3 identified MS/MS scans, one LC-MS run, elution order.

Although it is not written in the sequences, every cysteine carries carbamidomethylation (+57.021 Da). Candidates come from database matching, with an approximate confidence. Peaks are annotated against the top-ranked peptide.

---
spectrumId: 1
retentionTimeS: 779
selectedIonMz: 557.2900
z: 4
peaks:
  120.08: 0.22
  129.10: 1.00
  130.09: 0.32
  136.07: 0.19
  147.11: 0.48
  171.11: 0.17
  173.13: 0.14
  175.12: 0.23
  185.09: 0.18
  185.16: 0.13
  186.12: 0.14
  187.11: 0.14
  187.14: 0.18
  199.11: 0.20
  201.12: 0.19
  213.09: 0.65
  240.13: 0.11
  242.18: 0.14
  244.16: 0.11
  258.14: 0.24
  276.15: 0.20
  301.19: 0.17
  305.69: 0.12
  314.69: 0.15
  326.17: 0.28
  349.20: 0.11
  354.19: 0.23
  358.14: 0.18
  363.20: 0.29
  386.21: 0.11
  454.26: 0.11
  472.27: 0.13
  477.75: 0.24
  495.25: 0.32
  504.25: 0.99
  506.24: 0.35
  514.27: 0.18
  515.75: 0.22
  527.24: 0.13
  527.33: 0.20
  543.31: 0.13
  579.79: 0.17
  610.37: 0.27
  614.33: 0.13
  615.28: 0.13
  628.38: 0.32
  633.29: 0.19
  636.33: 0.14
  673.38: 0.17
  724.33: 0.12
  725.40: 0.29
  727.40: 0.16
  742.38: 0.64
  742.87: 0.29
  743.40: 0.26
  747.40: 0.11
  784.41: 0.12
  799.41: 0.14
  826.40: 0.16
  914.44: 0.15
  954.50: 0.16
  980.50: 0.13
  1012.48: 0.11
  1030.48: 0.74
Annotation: 129.10 y1-18, 130.09 y1-17, 147.11 y1, 185.09 int(PS), 213.09 int(PD), 242.18 int(KL), 258.14 y2-18, 276.15 y2, 305.69 b5-18^2, 314.69 b5^2, 326.17 int(PDI), 358.14 int(EPM), 363.20 b6-17^2, 454.26 int(PDIK), 472.27 int(KLET), 477.75 b8^2, 495.25 y13^3, 504.25 y4, 515.75 y9^2, 527.24 int(PSNVE), 527.33 b4, 579.79 y10^2, 610.37 b5-18, 615.28 y5-18, 628.38 b5, 633.29 y5, 636.33 y11^2, 725.40 b6-17, 742.38 y13^2, 747.40 b13^2, 914.44 y16^2, 954.50 b8, 1012.48 y9-18, 1030.48 y9
Suggested sequence: RKLETNPDIKPSNVEPMEK via the M+1 peak
Confidence: fairly confident
Elemental formula: C95H161N27O32S
Backbone bonds with an ion: 12 of 18
Residues the ladder does not order: R1-L3, P7-D8, P11-N13, P16-M17

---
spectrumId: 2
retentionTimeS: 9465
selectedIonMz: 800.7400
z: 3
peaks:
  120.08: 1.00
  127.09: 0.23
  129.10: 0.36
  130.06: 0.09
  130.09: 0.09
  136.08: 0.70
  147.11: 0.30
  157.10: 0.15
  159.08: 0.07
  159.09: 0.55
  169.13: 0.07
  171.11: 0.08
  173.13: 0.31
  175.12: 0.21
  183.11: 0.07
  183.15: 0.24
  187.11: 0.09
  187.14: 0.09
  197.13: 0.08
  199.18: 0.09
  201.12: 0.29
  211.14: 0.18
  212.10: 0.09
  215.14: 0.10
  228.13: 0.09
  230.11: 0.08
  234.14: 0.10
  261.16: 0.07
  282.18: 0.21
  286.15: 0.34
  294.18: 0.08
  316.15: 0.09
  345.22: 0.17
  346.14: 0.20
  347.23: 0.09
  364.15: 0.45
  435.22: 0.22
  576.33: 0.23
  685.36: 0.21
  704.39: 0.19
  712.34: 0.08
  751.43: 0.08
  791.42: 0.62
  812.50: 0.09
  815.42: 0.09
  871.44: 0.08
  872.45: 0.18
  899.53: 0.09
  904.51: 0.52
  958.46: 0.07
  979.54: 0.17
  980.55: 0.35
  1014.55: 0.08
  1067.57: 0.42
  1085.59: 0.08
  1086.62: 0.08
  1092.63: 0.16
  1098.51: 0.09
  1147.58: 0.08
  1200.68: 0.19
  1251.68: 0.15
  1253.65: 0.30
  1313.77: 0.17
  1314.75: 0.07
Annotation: 120.08 imm F, 129.10 y1-18, 130.09 y1-17, 136.08 imm Y, 147.11 y1, 159.09 imm W, 169.13 int(VP-28), 173.13 int(LS-28), 183.11 int(LS-18), 183.15 int(PL-28), 197.13 int(VP), 201.12 int(LS), 211.14 int(PL), 212.10 int(QT-18), 230.11 int(QT), 234.14 y2, 282.18 int(PLA), 316.15 int(TDV), 346.14 b3-18, 347.23 y3, 364.15 b3, 576.33 y5, 704.39 y6, 791.42 y7, 815.42 b8, 872.45 b9, 904.51 y8, 1067.57 y9, 1147.58 b11, 1253.65 y10
Suggested sequence: FTDVPLAAGFQWYLSQTQLSK
Confidence: confident
Elemental formula: C113H166N26O32
Backbone bonds with an ion: 12 of 20
Residues the ladder does not order: F1-D3, V4-A8, F10-Q11, T17-Q18

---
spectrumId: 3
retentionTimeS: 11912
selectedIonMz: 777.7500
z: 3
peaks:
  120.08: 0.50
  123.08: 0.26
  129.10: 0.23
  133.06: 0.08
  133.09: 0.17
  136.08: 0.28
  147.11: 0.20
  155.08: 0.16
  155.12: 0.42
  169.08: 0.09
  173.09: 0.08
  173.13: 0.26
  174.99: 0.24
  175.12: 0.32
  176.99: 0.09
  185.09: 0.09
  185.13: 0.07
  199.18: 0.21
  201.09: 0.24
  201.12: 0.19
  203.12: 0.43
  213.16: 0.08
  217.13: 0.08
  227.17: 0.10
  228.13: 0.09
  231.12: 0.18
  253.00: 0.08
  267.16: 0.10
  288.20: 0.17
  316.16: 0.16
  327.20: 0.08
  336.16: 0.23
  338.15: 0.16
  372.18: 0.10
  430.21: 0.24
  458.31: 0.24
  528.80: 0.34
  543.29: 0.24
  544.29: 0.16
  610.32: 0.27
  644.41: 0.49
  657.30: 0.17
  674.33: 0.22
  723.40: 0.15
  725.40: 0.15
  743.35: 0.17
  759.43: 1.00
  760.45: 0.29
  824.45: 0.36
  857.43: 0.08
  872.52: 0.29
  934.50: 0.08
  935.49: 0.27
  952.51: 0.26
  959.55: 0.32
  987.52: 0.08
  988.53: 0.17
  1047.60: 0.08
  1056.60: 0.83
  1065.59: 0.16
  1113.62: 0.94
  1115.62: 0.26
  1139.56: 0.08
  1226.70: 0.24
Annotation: 120.08 imm F, 155.08 int(GP), 173.13 int(SL-28), 175.12 y1, 185.09 int(PS), 199.18 int(LL-28), 201.12 int(SL), 203.12 a2, 213.16 int(VL), 227.17 int(LL), 231.12 b2, 288.20 y2, 316.16 int(PFA), 458.31 y4, 528.80 y10^2, 644.41 y6, 759.43 y7, 872.52 y8, 959.55 y9, 1056.60 y10, 1113.62 y11, 1226.70 y12
Suggested sequence: VMPFAN(deam)LMSLLGPSIDSVAVLR
Confidence: fairly confident
Elemental formula: C105H175N25O30S2
Backbone bonds with an ion: 11 of 21
Residues the ladder does not order: V1-M2, P3-L10, S17-V18, A19-V20

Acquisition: Taxonomy: Homo sapiens. The sample: run type: fraction series; strain: HEK293; material: cells; dose: 1 mg peptide; fraction: 03. The enzyme used for digestion was trypsin. Fragment ions were generated by HCD.